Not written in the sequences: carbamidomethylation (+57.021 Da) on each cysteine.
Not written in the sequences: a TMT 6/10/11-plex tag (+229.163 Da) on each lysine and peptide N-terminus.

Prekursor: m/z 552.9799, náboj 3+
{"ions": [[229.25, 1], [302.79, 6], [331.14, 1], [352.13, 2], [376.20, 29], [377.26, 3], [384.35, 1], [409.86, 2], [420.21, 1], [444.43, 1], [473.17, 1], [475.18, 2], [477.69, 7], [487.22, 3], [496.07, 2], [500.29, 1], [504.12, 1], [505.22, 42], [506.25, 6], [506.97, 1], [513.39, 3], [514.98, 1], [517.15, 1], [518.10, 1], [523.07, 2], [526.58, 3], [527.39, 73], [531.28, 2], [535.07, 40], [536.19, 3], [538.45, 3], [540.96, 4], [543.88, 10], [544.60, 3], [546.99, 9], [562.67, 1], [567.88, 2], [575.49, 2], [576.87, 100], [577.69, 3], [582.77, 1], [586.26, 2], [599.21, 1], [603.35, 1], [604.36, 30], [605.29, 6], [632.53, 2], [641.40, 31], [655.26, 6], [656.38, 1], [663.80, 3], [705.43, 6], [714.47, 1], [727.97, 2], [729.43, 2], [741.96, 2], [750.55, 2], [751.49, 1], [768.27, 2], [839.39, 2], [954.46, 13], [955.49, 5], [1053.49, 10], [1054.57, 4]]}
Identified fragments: 376.20 y1 +K | 505.22 y2 +E | 604.36 y3 +V | 302.79 y3^2 | 575.49 y8^2 | 655.26 b3 +YN(+0.98)F | 768.27 b4 +I | 839.39 b5 +A | 954.46 b6 +D | 477.69 b6^2 | 1053.49 b7 +V | 527.39 b7^2 | 576.87 b8^2 +V | 641.40 b9^2 +E | 487.22 y2-H2O | 546.99 precursor-H2O^3 | 377.26 y1 isotope | 506.25 y2 isotope | 605.29 y3 isotope | 656.38 b3 isotope | 955.49 b6 isotope | 1054.57 b7 isotope
Candidates:
1) YN(+0.98)FIADVVEK (prob. 90%)
Modified residues: deamidation on N2
Molecular formula: C72[13C]8H123N13[15N]2O22
Precursor error: +0.2 ppm
Explained intensity: 76%
Cleavages seen: 8 of 9
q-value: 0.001
Measured neutral mass: 1655.918 Da
Residues whose order the peaks leave open: Y1-N2

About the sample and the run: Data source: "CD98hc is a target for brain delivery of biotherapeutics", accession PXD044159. Sampled organism(s): Homo sapiens. Brain capillaries lysed in DDM buffer, sonicated, reduced/alkylated, TCA-precipitated, LysC/trypsin digested, TMT 10-plex labelled, pooled, high-pH reversed-phase fractionated into 8 fractions; LC-MS2/MS3 on Orbitrap Fusion. The proteins had been digested by trypsin. The peptide ions were fragmented by CID; the mass spectrometer was Orbitrap Fusion. Fragment masses are of low resolution, good to about 0.5 m/z.